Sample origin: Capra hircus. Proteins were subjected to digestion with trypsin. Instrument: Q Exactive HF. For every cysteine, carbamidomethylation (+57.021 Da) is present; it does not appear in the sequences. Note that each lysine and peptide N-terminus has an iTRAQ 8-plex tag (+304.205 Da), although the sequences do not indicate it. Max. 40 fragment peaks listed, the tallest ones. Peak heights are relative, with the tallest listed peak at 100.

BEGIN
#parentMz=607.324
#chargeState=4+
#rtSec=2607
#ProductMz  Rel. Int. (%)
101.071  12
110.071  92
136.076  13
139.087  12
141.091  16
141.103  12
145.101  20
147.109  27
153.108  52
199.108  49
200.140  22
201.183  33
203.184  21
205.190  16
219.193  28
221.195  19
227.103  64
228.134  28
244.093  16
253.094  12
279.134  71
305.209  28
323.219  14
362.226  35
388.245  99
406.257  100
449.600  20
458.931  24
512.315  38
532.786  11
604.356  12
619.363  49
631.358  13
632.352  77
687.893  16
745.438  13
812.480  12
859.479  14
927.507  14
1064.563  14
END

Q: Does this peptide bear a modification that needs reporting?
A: No.

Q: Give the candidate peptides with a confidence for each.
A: TPELNLDQFHDKTPY
Posterior probability: 99%

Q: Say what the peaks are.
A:
imm. Q: 101.071
imm. H: 110.071
imm. Y: 136.076
y2: 279.134
tag ion: 305.209
b1: 406.257
y6++: 532.786
a3: 604.356
b3: 632.352
b4: 745.438
y4: 812.480
b5: 859.479
y5: 927.507
y6: 1064.563

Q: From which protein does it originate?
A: Calnexin (CANX, A0A452DM15), residues 172 to 186 (shared; other genes: 1).

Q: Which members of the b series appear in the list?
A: b1, b3, b4 and b5.

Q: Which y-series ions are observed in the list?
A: y2, y4, y5 and y6.